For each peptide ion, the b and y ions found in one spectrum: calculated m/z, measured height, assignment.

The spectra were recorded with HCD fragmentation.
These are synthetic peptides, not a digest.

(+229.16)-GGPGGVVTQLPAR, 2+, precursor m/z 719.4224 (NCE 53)
	175.12=72 (y1)
	246.16=4 (y2)
	287.19=38 (b1)
	343.21=27 (y3)
	344.21=40 (b2)
	441.27=3 (b3)
	456.29=6 (y4)
	498.29=22 (b4)
	499.29=3 (y10++)
	555.31=100 (b5)
	584.35=3 (y5)
	654.38=55 (b6)
	685.40=3 (y6)
	753.45=13 (b7)
	854.49=2 (b8)

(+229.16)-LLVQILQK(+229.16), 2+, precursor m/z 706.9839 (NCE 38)
	343.25=100 (b1)
	376.28=53 (y1)
	456.34=100 (b2)
	504.33=48 (y2)
	555.41=62 (b3)
	617.42=64 (y3)
	683.47=77 (b4)
	730.50=34 (y4)
	796.55=47 (b5)
	858.56=43 (y5)
	909.63=26 (b6)
	957.63=35 (y6)
	1037.69=9 (b7)
	1070.71=27 (y7)

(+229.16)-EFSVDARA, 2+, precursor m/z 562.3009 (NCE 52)
	246.16=100 (y2)
	317.19=56 (y3)
	359.21=42 (b1)
	432.22=2 (y4)
	506.28=20 (b2)
	593.31=23 (b3)
	692.38=3 (b4)
	765.39=1 (y7)
	807.41=8 (b5)

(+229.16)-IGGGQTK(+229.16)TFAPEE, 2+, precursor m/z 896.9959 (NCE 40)
	277.10=10 (y2)
	343.25=95 (b1)
	374.16=72 (y3)
	400.28=35 (b2)
	445.19=11 (y4)
	457.30=26 (b3)
	514.32=25 (b4)
	550.85=63 (b7++)
	601.37=95 (b8++)
	642.38=44 (b5)
	674.90=100 (b9++)
	710.42=50 (b10++)
	743.42=34 (b6)
	823.47=5 (b12++)
	1050.57=12 (y7)
	1100.68=10 (b7)
	1151.61=6 (y8)
	1201.73=10 (b8)

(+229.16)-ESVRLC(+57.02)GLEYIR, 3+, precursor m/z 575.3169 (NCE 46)
	175.12=100 (y1)
	288.20=5 (y2)
	351.21=8 (b4++)
	359.21=20 (b1)
	446.24=41 (b2)
	451.27=18 (y3)
	516.28=17 (b7++)
	545.31=17 (b3)
	572.82=13 (b8++)
	580.31=15 (y4)
	637.34=27 (b9++)
	683.37=6 (y11++)
	693.39=3 (y5)
	750.41=17 (y6)
	775.42=5 (b11++)
	910.45=18 (y7)
	1023.53=14 (y8)
	1273.68=3 (b9)

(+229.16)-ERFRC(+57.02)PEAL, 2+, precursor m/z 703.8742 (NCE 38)
	132.10=11 (y1)
	203.14=11 (y2)
	359.21=20 (b1)
	409.75=17 (b4++)
	429.23=18 (y4)
	489.76=8 (b5++)
	515.31=16 (b2)
	524.77=38 (y8++)
	538.29=4 (b6++)
	602.81=100 (b7++)
	638.33=31 (b8++)
	662.38=6 (b3)
	745.37=9 (y6)
	818.48=6 (b4)
	892.43=16 (y7)
	1048.54=5 (y8)

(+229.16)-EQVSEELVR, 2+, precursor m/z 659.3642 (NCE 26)
	175.12=94 (y1)
	359.21=42 (b1)
	387.27=68 (y3)
	487.27=27 (b2)
	516.31=78 (y4)
	586.34=32 (b3)
	732.39=29 (y6)
	802.41=84 (b5)
	831.46=12 (y7)
	931.46=100 (b6)
	959.52=47 (y8)
	1044.54=63 (b7)
	1143.61=95 (b8)